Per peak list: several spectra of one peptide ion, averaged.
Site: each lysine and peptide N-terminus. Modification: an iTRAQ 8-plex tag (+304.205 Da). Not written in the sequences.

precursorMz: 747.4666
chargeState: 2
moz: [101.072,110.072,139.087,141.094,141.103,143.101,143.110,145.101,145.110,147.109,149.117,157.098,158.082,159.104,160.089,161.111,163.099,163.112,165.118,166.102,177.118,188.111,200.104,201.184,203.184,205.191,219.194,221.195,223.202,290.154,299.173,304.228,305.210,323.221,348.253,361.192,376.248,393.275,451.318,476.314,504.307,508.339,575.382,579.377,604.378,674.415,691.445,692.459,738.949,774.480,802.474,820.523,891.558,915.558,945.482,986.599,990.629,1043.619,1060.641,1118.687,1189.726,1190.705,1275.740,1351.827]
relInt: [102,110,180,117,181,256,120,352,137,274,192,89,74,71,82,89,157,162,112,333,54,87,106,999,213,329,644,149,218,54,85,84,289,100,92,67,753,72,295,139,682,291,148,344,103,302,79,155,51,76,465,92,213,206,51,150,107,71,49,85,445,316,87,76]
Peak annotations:
451.318,y1 +K
508.339,y2 +G
579.377,y3 +A
692.459,y4 +I
820.523,y5 +Q
891.558,y6 +A
990.629,y7 +V
1118.687,y8 +Q
376.248,b1 +A
504.307,b2 +Q
674.415,b4 +VA
802.474,b5 +Q
915.558,b6 +I
986.599,b7 +A
1043.619,b8 +G
348.253,a1
476.314,a2
575.382,a3
774.480,a5
738.949,parent-17^2
299.173,internal QVA
101.072,imm. Q
305.210,tag ion
Best hit: AQVAQIAGK (very strong)
Formula: C52[13C]14H116N18[15N]2O18
Monoisotopic mass: 1492.9187 Da
Share of listed intensity explained: 41%
Backbone bonds with an ion: 8 of 8
Protein: Osmotically-inducible putative lipoprotein OsmE (osmE, P0ADB1)
Protein positions: 46-54
Taxon: Escherichia coli
Order not fixed by the main ion series: none

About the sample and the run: Sample organism: Escherichia coli. These are HCD spectra.